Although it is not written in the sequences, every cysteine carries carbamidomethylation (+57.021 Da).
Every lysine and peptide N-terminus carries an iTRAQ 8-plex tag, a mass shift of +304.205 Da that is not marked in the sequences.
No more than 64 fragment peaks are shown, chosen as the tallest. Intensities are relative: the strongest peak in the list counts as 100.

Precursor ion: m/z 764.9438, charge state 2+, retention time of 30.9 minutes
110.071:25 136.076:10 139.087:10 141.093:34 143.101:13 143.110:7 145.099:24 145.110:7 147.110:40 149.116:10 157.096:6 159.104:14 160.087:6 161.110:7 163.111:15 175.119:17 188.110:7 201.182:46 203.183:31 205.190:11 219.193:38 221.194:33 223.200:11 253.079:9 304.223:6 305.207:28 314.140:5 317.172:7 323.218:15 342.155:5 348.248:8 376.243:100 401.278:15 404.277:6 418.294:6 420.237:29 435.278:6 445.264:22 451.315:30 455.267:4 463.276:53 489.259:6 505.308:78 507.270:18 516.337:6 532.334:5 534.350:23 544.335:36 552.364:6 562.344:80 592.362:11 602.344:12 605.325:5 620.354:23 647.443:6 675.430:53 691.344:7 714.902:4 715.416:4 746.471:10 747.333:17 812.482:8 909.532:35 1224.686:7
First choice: DSLPPYTK
Certainty: 99%
Modified residues: only the fixed ones
Formula: C56[13C]14H113N15[15N]2O20
Mass error: -1.8 ppm
Bond coverage: 7 of 7
Peak identities:
| m/z | ion |
|---|---|
| 136.08 | immonium Y |
| 420.24 | b1 |
| 451.32 | y1 |
| 455.27 | y5²⁺ |
| 489.26 | b2-H2O |
| 507.27 | b2 |
| 534.35 | y2-H2O |
| 552.36 | y2 |
| 592.36 | a3 |
| 602.34 | b3-H2O |
| 620.35 | b3 |
| 715.42 | y3 |
| 812.48 | y4 |
| 909.53 | y5 |

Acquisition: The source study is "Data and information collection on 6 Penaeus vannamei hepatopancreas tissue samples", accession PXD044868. In terms of species, the sample is from Penaeus vannamei. Recorded for this sample: material: hepatopancreas; treatment: white spot syndrome virus infection; time: 12 h post infection. Cleaved with trypsin. Run on Q Exactive HF.